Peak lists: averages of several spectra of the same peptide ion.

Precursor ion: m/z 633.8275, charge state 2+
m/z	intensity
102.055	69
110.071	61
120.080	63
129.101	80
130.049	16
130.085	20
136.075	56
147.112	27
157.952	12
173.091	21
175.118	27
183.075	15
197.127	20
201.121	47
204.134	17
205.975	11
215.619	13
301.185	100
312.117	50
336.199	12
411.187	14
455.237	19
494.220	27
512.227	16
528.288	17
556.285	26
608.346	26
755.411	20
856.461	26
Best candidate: Q[Gln->pyro-Glu]AEVTFLGHPGK
Probability correct: 0.99
Formula: C58H87N15O17 | Share of listed intensity explained: 75% | Source protein: Nidogen-1 (Nid1, P10493)
Peak labels: imm(E) 102.055, imm(H) 110.071, imm(F) 120.080, y1-H2O 129.101, y1-NH3 130.085, y1 147.112, b2 183.075, internal-VT 201.121, y2 204.134, y3 301.185, b3 312.117, b4 411.187, internal-FLGH 455.237, b5-H2O 494.220, b5 512.227, y6 608.346, y7 755.411, y8 856.461

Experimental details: The biological material was derived from Mus musculus. Fragmentation by HCD.